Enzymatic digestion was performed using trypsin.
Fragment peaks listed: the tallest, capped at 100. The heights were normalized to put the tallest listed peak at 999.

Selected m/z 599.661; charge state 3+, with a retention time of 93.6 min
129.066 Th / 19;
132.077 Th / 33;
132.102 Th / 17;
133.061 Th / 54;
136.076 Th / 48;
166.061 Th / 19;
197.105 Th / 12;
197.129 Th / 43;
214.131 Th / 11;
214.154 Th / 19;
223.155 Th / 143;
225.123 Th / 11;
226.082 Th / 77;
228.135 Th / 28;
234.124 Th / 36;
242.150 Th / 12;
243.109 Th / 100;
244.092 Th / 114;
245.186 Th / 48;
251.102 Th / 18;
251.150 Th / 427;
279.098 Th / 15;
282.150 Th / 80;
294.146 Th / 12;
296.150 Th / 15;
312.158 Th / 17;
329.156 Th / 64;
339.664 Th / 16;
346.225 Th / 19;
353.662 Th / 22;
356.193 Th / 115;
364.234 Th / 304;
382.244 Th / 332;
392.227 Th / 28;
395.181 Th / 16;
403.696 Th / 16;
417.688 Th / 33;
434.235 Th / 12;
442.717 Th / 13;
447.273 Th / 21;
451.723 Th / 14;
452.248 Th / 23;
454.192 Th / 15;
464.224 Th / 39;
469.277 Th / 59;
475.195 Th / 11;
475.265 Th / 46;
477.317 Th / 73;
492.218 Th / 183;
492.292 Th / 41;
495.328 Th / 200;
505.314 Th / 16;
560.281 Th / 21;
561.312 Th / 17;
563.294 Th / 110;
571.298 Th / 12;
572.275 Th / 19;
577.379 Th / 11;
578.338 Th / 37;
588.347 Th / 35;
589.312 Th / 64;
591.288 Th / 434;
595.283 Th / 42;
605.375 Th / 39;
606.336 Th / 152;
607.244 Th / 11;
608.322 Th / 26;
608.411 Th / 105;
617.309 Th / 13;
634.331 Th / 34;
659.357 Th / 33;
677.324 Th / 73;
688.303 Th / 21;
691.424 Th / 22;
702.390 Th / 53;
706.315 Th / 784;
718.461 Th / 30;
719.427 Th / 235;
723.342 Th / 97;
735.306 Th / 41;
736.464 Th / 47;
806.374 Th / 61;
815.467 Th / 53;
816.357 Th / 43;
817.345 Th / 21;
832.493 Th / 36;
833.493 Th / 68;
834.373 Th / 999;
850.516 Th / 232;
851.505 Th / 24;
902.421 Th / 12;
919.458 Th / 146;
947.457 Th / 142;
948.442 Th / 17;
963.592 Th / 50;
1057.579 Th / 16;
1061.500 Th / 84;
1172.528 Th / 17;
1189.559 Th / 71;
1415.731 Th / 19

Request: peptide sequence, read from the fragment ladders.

Precursor: m/z 599.661; charge: 3+; neutral mass: 1795.961 Da.

In the y series, reading runs from the C-terminus and begins at water plus a proton (19.018):
y1 132.102: +113.084 = L/I
y2 245.186: +113.084 = L/I
y3 382.244: +137.058 = H
y4 495.328: +113.084 = L/I
y5 608.411: +113.083 = L/I
y6 736.464: +128.053 = Q
y7 850.516: +114.052 = N
y8 963.592: +113.076 = L/I
Beyond the last y ion, up to the whole peptide (MH+): 833.38 = residues not identified by this step

b series, reading in from the N-terminus, initial value a proton (1.007):
b2 214.131: +213.124 = possibly G + R, or N + V (order not shown)
b3 329.156: +115.025 = D
b4 492.218: +163.062 = Y
b5 591.288: +99.070 = V
b6 706.315: +115.027 = D
b7 834.373: +128.058 = Q
b8 947.457: +113.084 = L/I
b9 1061.500: +114.043 = N
b10 1189.559: +128.059 = Q
b12 1415.731: +226.172 = possibly L/I + L/I
Delta (MH+ - H2O - last b): 363.23 = residues not identified by this step

Putting the steps together: [213.124 Da]DYVDQLNQLLHLL. This is not a full sequence. L is written for L/I.

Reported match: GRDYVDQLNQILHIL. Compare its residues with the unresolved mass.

GR weighs 213.123, for the gap of 213.124.
Peptide mass: 1795.958 Da (calculated).

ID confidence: 99%
Matched peaks:
* 132.10 = y1
* 245.19 = y2
* 382.24 = y3
* 495.33 = y4
* 608.41 = y5
* 736.46 = y6
* 850.52 = y7
* 963.59 = y8
* 214.13 = b2
* 329.16 = b3
* 492.22 = b4
* 591.29 = b5
* 296.15 = b5++
* 706.32 = b6
* 353.66 = b6++
* 834.37 = b7
* 417.69 = b7++
* 947.46 = b8
* 1061.50 = b9
* 1189.56 = b10
* 595.28 = b10++
* 1415.73 = b12
* 364.23 = y3-H2O
* 477.32 = y4-H2O
* 833.49 = y7-NH3
* 197.11 = b2-NH3
* 475.20 = b4-NH3
* 688.30 = b6-H2O
* 816.36 = b7-H2O
* 817.35 = b7-NH3
* 1172.53 = b10-NH3
* 464.22 = a4
* 563.29 = a5
* 806.37 = a7
* 919.46 = a8
* 214.15 = int QL-CO
* 223.16 = int LH-CO
* 228.14 = int LN
* 242.15 = int QL
* 243.11 = int NQ
* 244.09 = int DQ
* 251.10 = int DY-CO
* 251.15 = int LH
* 279.10 = int DY
* 356.19 = int QLN
* 469.28 = int LNQI
* 492.29 = int QILH
* 136.08 = Imm-Y